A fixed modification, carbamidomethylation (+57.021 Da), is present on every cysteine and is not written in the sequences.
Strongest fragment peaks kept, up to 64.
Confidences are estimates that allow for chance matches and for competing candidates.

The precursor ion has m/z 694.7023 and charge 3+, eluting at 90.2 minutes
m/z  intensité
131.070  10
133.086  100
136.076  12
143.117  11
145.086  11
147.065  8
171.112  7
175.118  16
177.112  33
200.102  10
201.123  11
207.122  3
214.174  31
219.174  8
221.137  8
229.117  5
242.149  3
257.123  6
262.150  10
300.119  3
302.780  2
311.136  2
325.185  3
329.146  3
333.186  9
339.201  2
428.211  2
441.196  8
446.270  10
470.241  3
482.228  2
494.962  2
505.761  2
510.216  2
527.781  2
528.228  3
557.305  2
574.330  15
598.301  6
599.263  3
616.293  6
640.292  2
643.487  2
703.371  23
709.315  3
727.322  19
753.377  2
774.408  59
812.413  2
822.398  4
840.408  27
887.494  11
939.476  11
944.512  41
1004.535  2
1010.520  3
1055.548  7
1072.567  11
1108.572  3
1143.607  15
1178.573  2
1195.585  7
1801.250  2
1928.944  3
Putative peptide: SPDLDAQLVAQGIAEQLASR
Est. probability: 0.99
Mods: none
Chemical formula: C88H148N26O32
Error: +4.7 ppm
Matched intensity: 60%
Cleavages seen: 16 of 19
Residues whose order the peaks leave open: S1-D3, L4-D5
Ions assigned:
m/z 774.408: y7
m/z 944.512: y9
m/z 840.408: b8
m/z 703.371: y6
m/z 727.322: b7
m/z 175.118: y1
m/z 574.330: y5
m/z 1143.607: y11
m/z 939.476: b9
m/z 1072.567: y10
m/z 201.123: internal DL-CO
m/z 887.494: y8
m/z 143.117: internal VA-CO
m/z 262.150: y2
m/z 200.102: internal AQ
m/z 446.270: y4
m/z 333.186: y3
m/z 441.196: internal PDLD
m/z 1195.585: b12
m/z 171.112: internal VA
m/z 1055.548: y10-NH3
m/z 257.123: internal AQG
m/z 229.117: internal DL
m/z 822.398: b8-H2O
m/z 242.149: internal QL
m/z 528.228: b5
m/z 709.315: b7-H2O
m/z 1010.520: b10
m/z 329.146: internal AEQ
m/z 599.263: b6
m/z 300.119: b3
m/z 527.781: y10-H2O(2+)
m/z 640.292: internal PDLDAQ
m/z 812.413: a8
m/z 557.305: y5-NH3
m/z 1178.573: b12-NH3
m/z 428.211: internal LDAQ
m/z 311.136: internal AEQ-H2O
m/z 510.216: b5-H2O

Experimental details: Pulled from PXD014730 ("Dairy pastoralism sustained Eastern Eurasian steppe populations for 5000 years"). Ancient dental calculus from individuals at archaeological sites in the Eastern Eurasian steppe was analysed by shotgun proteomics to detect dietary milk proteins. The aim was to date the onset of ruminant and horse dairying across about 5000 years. Conditions of this sample: organism: Homo sapiens (ancient); material: dental calculus; extract: demineralized, SP3 protein extraction. Proteolytic enzyme: trypsin. The mass spectrometer used for acquisition was Q Exactive.